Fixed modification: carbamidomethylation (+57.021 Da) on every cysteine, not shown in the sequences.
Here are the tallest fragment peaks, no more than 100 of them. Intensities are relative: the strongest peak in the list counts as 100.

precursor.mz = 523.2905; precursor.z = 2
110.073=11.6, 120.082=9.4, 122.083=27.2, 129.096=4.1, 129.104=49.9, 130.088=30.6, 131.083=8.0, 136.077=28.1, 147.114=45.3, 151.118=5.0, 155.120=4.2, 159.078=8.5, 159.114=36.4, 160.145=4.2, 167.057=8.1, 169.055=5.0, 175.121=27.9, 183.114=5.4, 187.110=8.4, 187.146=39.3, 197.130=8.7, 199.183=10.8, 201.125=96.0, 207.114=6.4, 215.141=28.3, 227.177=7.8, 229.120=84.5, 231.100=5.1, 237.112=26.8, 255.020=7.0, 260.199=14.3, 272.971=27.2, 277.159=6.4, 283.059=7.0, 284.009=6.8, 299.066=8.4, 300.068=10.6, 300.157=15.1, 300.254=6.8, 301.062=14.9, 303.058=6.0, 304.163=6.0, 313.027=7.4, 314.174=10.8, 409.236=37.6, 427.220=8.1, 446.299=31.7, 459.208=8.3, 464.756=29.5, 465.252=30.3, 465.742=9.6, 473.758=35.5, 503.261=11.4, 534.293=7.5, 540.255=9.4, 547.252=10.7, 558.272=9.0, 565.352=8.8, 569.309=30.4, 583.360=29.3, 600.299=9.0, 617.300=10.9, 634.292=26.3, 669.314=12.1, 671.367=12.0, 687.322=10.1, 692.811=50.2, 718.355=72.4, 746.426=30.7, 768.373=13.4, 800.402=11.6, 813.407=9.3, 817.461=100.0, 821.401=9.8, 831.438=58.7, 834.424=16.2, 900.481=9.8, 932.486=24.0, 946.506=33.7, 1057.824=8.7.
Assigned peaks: 110.073 -> imm. H, 129.104 -> y1-H2O, 130.088 -> y1-NH3, 136.077 -> imm. Y, 147.114 -> y1, 159.114 -> int SV-CO, 187.110 -> int SV, 201.125 -> a2, 215.141 -> y4-NH3++, 229.120 -> b2, 260.199 -> y2, 300.157 -> b3, 409.236 -> y7++, 446.299 -> y4, 464.756 -> y8-H2O++, 473.758 -> y8++, 565.352 -> y5-H2O, 583.360 -> y5, 669.314 -> b6-H2O, 687.322 -> b6, 746.426 -> y6, 768.373 -> b7-H2O, 817.461 -> y7, 946.506 -> y8
Proposed peptide: VEAYHSVIK
Estimated confidence: confident
Alternatives: none
Calculated monoisotopic mass: 1044.5604 Da
Protein match: Trafficking protein particle complex subunit 12 (TRAPPC12, Q8WVT3)
Protein's organism: Homo sapiens
Measured neutral mass: 1044.566 Da

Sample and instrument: Derived from Homo sapiens. The technique used to fragment the peptides was HCD.